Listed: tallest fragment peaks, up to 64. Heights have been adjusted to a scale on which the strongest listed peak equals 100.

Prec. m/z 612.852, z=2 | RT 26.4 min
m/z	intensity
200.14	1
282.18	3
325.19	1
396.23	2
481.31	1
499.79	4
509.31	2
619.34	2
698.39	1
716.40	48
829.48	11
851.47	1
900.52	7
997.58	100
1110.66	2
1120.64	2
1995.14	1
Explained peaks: 619.34: y7 | 716.40: y8 | 829.48: y9 | 900.52: y10 | 997.58: y11 | 1110.66: y12 | 325.19: b3 | 396.23: b4 | 509.31: b5 | 698.39: y8-H2O | 481.31: a5 | 282.18: int. LPA
Proposed peptide: NLPALPSSGLGAK
Conf.: 0.99
Modified residues: none; Elemental formula: C54H93N15O17; Theoretical neutral mass: 1223.6874 Da; Matched intensity: 95%; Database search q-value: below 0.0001; Precursor neutral mass: 1223.689 Da

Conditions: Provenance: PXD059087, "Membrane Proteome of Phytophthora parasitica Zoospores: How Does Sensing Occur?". Species: Phytophthora nicotianae. Sample conditions: material: zoospore flagella membrane fraction; time: zoospore stage; medium: V8 liquid medium, then 2% water agar for 7 days, zoospores released in water; extract: membrane-enriched (Mem-PER), SDS-PAGE gel band in-gel tryptic digest. The enzyme used for digestion was trypsin. These spectra were measured on timsTOF Pro.